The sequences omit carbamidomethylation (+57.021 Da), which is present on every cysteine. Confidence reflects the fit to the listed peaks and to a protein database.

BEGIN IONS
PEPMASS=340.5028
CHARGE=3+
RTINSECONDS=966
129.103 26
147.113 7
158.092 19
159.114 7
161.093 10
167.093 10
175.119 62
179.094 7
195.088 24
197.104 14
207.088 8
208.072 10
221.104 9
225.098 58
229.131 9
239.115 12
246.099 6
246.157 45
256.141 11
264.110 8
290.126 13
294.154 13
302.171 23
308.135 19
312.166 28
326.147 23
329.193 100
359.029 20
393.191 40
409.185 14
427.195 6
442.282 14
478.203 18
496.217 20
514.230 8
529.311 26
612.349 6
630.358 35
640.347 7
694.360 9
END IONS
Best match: TSHTSIM[+15.9949]AR
Assignment confidence: 99%
Other candidates: none close
Molecular formula: C40H70N14O15S
Precursor error: -0.0 ppm
Explained intensity: 60%
Organism: Proteus mirabilis
Stretches of unproven order: T1-H3
Peak labels: 158.092 (y1-NH3) | 161.093 (a2) | 175.119 (y1) | 229.131 (y2-NH3) | 246.157 (y2) | 302.171 (int(TSI)) | 308.135 (b3-H2O) | 326.147 (b3) | 329.193 (y3-CH4SO) | 393.191 (y3) | 409.185 (b4-H2O) | 427.195 (b4) | 442.282 (y4-CH4SO) | 496.217 (b5-H2O) | 514.230 (b5) | 529.311 (y5-CH4SO) | 630.358 (y6-CH4SO) | 694.360 (y6)

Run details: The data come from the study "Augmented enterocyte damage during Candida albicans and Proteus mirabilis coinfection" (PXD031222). The study covers Candida albicans and Proteus mirabilis HI4320. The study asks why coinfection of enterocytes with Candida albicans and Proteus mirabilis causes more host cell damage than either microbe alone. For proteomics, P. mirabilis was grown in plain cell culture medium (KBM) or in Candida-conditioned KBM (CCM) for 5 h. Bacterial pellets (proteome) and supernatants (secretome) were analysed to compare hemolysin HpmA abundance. Sample details: strain: HI4320; medium: KBM cell culture medium; treatment: none (unconditioned medium); time: 5 h. Digestion: trypsin. For these measurements the instrument was Q Exactive HF.